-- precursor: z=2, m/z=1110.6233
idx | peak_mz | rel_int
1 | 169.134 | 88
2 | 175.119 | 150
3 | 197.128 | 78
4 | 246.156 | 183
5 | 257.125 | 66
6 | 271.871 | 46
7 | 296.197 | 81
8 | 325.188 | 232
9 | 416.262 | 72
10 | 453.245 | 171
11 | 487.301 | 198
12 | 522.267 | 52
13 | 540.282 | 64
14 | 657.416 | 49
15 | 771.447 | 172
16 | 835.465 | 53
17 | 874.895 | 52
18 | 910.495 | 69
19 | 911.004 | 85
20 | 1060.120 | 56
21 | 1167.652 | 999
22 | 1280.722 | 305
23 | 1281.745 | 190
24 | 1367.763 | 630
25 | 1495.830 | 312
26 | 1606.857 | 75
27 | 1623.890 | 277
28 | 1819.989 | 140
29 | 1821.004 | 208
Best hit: ISLSPVQQSLGPLENAVAGIAR
Certainty: secure
Modified residues: none; Chemical formula: C97H166N28O31; Monoisotopic mass: 2219.2274 Da; Error: +2.1 ppm; Matched intensity: 92%; Bond coverage: 12 of 21; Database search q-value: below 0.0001; Protein match: Plastid lipid-associated protein/fibrillin conserved domain-containing protein (LOC101266439, A0A3Q7HRQ8); Location: 272-293; Taxon: Solanum lycopersicum
Marked peaks: {"int PV-CO": 169.134, "y1": 175.119, "int PV": 197.128, "y2": 246.156, "int QQ": 257.125, "b3-H2O": 296.197, "int PVQ": 325.188, "y4": 416.262, "int PVQQ": 453.245, "y5": 487.301, "int PVQQS": 540.282, "y7": 657.416, "y8": 771.447, "b8-H2O": 835.465, "y18 2+": 910.495, "y18 2+ isotope": 911.004, "y12": 1167.652, "y13": 1280.722, "y14": 1367.763, "y15": 1495.830, "y16-NH3": 1606.857, "y16": 1623.890, "y18": 1819.989, "y18 isotope": 1821.004}

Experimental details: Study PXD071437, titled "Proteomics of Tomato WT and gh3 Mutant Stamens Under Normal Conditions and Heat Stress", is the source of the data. This one is from Solanum lycopersicum. Experimental condition: strain: Micro-Tom; material: stamens from 10 mm floral buds. Peptides were produced with trypsin as the protease. Acquisition instrument: Q Exactive.